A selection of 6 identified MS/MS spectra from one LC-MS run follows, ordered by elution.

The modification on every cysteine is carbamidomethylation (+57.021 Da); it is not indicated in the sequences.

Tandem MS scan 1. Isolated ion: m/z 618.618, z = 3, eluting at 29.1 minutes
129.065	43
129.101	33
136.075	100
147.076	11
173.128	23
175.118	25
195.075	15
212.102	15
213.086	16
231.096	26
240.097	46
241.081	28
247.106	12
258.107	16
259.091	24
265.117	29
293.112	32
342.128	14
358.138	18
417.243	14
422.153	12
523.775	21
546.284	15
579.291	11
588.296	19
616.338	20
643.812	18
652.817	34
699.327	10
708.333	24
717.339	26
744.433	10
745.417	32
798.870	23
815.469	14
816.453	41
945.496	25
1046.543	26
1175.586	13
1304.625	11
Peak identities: 175.118 [y1], 417.243 [y3], 546.284 [y4], 745.417 [y6], 816.453 [y7], 945.496 [y8], 1046.543 [y9], 523.775 [y9++], 1175.586 [y10], 588.296 [y10++], 1304.625 [y11], 652.817 [y11++], 717.339 [y12++], 798.870 [y13++], 258.107 [b2], 579.291 [y10-H2O++], 643.812 [y11-H2O++], 708.333 [y12-H2O++], 240.097 [b2-H2O], 241.081 [b2-NH3], 213.086 [int(ET-H2O)], 231.096 [int(ET)], 259.091 [int(EE)], 265.117 [int(YE-CO)], 293.112 [int(YE)], 422.153 [int(YEE)], 136.075 [Imm-Y]
ID: EQYEEETEAKAELQ[+0.9840]R [99%]
Modified residues: deamidation on Q14; Observed mass: 1852.832 Da; Order taken from the database: E1-Q2, K10-A11, L13-Q14

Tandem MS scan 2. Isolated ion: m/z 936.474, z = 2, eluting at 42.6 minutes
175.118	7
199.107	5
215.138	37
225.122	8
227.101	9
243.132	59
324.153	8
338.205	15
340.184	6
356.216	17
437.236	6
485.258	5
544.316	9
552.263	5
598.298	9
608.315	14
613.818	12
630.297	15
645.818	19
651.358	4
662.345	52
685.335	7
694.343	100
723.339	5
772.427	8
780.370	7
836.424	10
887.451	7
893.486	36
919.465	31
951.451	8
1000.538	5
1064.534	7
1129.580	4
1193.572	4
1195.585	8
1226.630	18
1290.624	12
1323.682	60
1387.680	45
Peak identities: 608.315 [y5], 723.339 [y6], 836.424 [y7], 951.451 [y8], 1064.534 [y9], 1193.572 [y10], 1290.624 [y11], 645.818 [y11++], 1387.680 [y12], 694.343 [y12++], 243.132 [b2], 356.216 [b3], 485.258 [b4], 544.316 [y5-CH4SO], 772.427 [y7-CH4SO], 887.451 [y8-CH4SO], 1000.538 [y9-CH4SO], 1129.580 [y10-CH4SO], 1226.630 [y11-CH4SO], 613.818 [y11-CH4SO++], 1323.682 [y12-CH4SO], 662.345 [y12-CH4SO++], 685.335 [y12-H2O++], 225.122 [b2-H2O], 338.205 [b3-H2O], 215.138 [a2], 199.107 [int(EP-CO)], 227.101 [int(EP)], 324.153 [int(EPP)], 340.184 [int(LEP)], 437.236 [int(LEPP)], 552.263 [int(PPEID)]
ID: EILEPPEIDLDASM[+15.9949]RK [99%]
Modified residues: oxidation on M14; Protein's organism: Homo sapiens; Observed mass: 1870.933 Da; Order taken from the database: E1-I2, A12-K16

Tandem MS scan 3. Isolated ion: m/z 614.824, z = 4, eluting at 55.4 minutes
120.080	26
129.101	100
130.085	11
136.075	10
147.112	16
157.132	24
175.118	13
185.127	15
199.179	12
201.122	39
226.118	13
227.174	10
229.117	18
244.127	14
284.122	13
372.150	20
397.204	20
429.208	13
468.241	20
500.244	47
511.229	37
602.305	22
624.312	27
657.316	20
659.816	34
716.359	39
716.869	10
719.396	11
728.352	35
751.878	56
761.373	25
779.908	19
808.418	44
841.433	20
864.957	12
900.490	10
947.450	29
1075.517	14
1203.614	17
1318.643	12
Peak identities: 147.112 [y1], 511.229 [y4], 624.312 [y5], 761.373 [y6], 947.450 [y7], 1075.517 [y8], 1203.614 [y9], 602.305 [y9++], 1318.643 [y10], 659.816 [y10++], 716.359 [y11++], 751.878 [y12++], 808.418 [y13++], 864.957 [y14++], 900.490 [y15++], 229.117 [b2], 657.316 [b6], 728.352 [b7], 841.433 [b8], 129.101 [y1-H2O], 130.085 [y1-NH3], 201.122 [a2], 157.132 [int(AL-CO)], 185.127 [int(AL)], 199.179 [int(LL-CO)], 227.174 [int(LL)], 244.127 [int(KN[+0.9840])], 372.150 [int(N[+0.9840]GQA)], 429.208 [int(KN[+0.9840]GQ)], 120.080 [Imm-F]
ID: DIKN[+0.9840]GQALLALDKQWHLGCFK [90%]; DIKNGQ[+0.9840]ALLALDKQWHLGCFK [10%]
The doubt is over which residue is modified.
Modified residues: deamidation on N4; Protein's organism: Homo sapiens; Observed mass: 2455.267 Da; Order taken from the database: D1-I2, K3-Q6, G18-F20

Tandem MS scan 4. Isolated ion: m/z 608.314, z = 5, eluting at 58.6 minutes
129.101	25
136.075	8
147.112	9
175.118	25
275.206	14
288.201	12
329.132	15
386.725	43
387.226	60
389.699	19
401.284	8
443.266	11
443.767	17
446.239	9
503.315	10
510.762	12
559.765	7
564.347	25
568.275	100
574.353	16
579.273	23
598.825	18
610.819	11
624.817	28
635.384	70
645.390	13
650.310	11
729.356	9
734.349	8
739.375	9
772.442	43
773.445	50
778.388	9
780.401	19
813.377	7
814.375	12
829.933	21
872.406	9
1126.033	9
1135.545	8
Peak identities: 147.112 [y1], 275.206 [y2], 503.315 [y4], 574.353 [y5], 645.390 [y6], 780.401 [y15++], 829.933 [y16++], 778.388 [b6], 389.699 [b6++], 446.239 [b7++], 510.762 [b8++], 1135.545 [b9], 568.275 [b9++], 624.817 [b10++], 1126.033 [b19++], 129.101 [y1-H2O], 559.765 [b9-NH3++]
ID: HRLQNEIEDLMVDVERSN[+0.9840]AAAAALDKK [99%]
Modified residues: deamidation on N18; Observed mass: 3036.534 Da; Order taken from the database: H1-E6, D13-A19, L24-D25

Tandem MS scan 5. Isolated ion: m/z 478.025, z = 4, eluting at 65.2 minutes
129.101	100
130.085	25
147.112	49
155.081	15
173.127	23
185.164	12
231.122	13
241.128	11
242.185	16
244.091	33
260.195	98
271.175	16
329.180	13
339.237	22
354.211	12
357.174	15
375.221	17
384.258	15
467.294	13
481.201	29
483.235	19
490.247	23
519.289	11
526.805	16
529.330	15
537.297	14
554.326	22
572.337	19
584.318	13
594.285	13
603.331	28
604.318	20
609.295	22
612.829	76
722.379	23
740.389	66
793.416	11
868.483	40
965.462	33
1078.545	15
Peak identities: 147.112 [y1], 260.195 [y2], 375.221 [y3], 490.247 [y4], 603.331 [y5], 740.389 [y6], 868.483 [y7], 526.805 [y9++], 584.318 [y10++], 612.829 [y11++], 271.175 [b2], 384.258 [b3], 572.337 [b5], 129.101 [y1-H2O], 130.085 [y1-NH3], 242.185 [y2-H2O], 722.379 [y6-H2O], 604.318 [y11-NH3++], 467.294 [b4-H2O], 554.326 [b5-H2O], 244.091 [int(GDA)], 357.174 [int(LGDA)], 481.201 [int(HLDD)]
ID: [+43.0058]-KVLTSLGDAIKHLDDLK [99%]
Modified residues: carbamylation on the N-terminus; Protein's organism: Homo sapiens; Observed mass: 1908.071 Da; Order taken from the database: K1-V2, T4-S5, A9-I10

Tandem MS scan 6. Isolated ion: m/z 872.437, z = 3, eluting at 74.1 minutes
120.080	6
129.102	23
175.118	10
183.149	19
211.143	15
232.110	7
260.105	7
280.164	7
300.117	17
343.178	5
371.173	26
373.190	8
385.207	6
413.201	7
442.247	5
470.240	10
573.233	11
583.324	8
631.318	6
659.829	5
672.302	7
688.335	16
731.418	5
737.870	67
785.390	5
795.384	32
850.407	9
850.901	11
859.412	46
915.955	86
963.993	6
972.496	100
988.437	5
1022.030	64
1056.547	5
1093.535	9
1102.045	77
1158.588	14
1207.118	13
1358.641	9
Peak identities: 175.118 [y1], 731.418 [y6], 631.318 [y11++], 659.829 [y12++], 688.335 [y13++], 737.870 [y14++], 795.384 [y15++], 859.412 [y16++], 915.955 [y17++], 972.496 [y18++], 1022.030 [y19++], 1102.045 [y20++], 1158.588 [y21++], 1207.118 [y22++], 300.117 [b3], 413.201 [b4], 573.233 [b5], 672.302 [b6], 785.390 [b7], 1358.641 [y13-NH3], 850.407 [y16-H2O++], 850.901 [y16-NH3++], 1093.535 [y20-NH3++], 385.207 [a4], 183.149 [int(PL-CO)], 211.143 [int(PL)], 232.110 [int(CV-CO)], 260.105 [int(CV)], 371.173 [int(PLC)], 373.190 [int(LCV)], 470.240 [int(PLCV)], 583.324 [int(PLCVL)]
ID: SDPLCVLLQDVGGGSWAELGRTER [99%]
Modified residues: only the fixed ones; Protein's organism: Homo sapiens; Observed mass: 2614.289 Da; Order taken from the database: S1-D2, G14-E18, L19-E23

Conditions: In terms of species, the sample is from Homo sapiens. Conditions of this sample: clinical group: histologically normal; time: fetal; material: heart; extract: basic reversed-phase peptide fractionation; method: basic reversed-phase fractionation, LTQ Orbitrap Elite; fraction: 19. Proteins were proteolysed with trypsin. Fragmentation was done with HCD.